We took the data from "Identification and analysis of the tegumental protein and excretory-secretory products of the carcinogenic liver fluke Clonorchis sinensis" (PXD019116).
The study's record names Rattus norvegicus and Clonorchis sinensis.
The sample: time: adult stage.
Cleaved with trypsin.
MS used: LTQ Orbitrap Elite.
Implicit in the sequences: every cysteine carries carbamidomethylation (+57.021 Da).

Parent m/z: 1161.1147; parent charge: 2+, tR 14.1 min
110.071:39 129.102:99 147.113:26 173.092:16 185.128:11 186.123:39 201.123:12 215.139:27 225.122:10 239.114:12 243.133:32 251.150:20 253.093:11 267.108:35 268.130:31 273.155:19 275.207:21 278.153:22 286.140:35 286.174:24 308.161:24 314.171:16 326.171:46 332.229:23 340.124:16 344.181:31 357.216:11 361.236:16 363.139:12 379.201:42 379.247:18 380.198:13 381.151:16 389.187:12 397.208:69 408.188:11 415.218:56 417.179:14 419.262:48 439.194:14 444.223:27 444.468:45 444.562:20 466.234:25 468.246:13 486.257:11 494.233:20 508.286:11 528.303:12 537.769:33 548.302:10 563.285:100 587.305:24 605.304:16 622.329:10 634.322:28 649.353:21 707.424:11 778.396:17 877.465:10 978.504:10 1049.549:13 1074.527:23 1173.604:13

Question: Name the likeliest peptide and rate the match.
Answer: KLHENLSHDVVATVETESGKK
Certainty: secure

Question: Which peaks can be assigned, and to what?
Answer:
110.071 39 imm(H)
129.102 99 y1-H2O
147.113 26 y1
173.092 16 ?
185.128 11 ?
186.123 39 ?
201.123 12 ?
215.139 27 ?
225.122 10 ?
239.114 12 ?
243.133 32 ?
251.150 20 ?
253.093 11 ?
267.108 35 ?
268.130 31 ?
273.155 19 internal SGK
275.207 21 y2
278.153 22 ?
286.140 35 ?
286.174 24 ?
308.161 24 ?
314.171 16 internal DVV
326.171 46 ?
332.229 23 y3
340.124 16 internal SHD
344.181 31 ?
357.216 11 ?
361.236 16 b3-H2O
363.139 12 internal HEN-H2O
379.201 42 ?
379.247 18 b3
380.198 13 ?
381.151 16 internal HEN
389.187 12 ?
397.208 69 ?
408.188 11 ?
415.218 56 ?
417.179 14 ?
419.262 48 y4
439.194 14 internal SHDV
444.223 27 ?
444.468 45 ?
444.562 20 ?
466.234 25 ?
468.246 13 ?
486.257 11 ?
494.233 20 internal LHEN
508.286 11 b4
528.303 12 ?
537.769 33 ?
548.302 10 y5
563.285 100 ?
587.305 24 b10++
605.304 16 b5-NH3
622.329 10 b5
634.322 28 ?
649.353 21 y6
707.424 11 ?
778.396 17 y7
877.465 10 y8
978.504 10 y9
1049.549 13 y10
1074.527 23 b9
1173.604 13 b10

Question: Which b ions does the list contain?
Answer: b3, b4, b5, b9 and b10.

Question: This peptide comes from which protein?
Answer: Voltage-dependent anion channel protein 2 (CLF_102045, H2KPI5, Clonorchis sinensis), residues 87 to 107.

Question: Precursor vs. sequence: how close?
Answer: theoretical_mz=1161.1084; error=+5.4 ppm.